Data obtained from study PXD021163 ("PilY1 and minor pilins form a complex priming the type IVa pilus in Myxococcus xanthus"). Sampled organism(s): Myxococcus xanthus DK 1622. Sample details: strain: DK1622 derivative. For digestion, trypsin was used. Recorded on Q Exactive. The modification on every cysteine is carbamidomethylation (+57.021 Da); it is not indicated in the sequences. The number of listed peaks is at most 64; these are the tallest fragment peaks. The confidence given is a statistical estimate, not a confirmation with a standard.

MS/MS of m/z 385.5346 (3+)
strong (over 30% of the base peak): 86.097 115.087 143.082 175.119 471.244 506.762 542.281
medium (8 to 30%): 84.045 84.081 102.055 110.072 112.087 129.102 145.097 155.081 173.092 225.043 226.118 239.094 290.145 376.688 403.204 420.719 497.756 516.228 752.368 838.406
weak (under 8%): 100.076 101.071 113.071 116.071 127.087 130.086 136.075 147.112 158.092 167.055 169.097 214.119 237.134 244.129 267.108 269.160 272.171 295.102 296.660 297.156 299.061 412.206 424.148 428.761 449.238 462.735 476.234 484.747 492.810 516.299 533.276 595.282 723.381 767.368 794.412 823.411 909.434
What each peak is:
175.12 → y1+
290.15 → y2+
420.72 → y7++
471.24 → y8++
506.76 → y9++
542.28 → y10++
143.08 → b2+
214.12 → b3+
158.09 → y1-NH3+
752.37 → y6-NH3+
376.69 → y6-NH3++
823.41 → y7-NH3+
412.21 → y7-NH3++
462.74 → y8-NH3++
497.76 → y9-H2O++
533.28 → y10-H2O++
297.16 → b4-H2O+
115.09 → a2+
145.10 → int. AT-CO
155.08 → int. AT-H2O
169.10 → int. AP
173.09 → int. AT
226.12 → int. AAT-H2O
244.13 → int. AAT
595.28 → int. PRPED
84.05 → Imm-E-H2O
102.06 → Imm-E
112.09 → Imm-R-NH3
Putative peptide: AAATAPRPEDR
Conf.: high, 99%
Close rivals: none found
Monoisotopic mass: 1153.5840 Da
Error: -1.7 ppm
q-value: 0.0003
Protein: Calcineurin-like phosphoesterase domain-containing protein (MXAN_6890, Q1CX68)
Organism: Myxococcus xanthus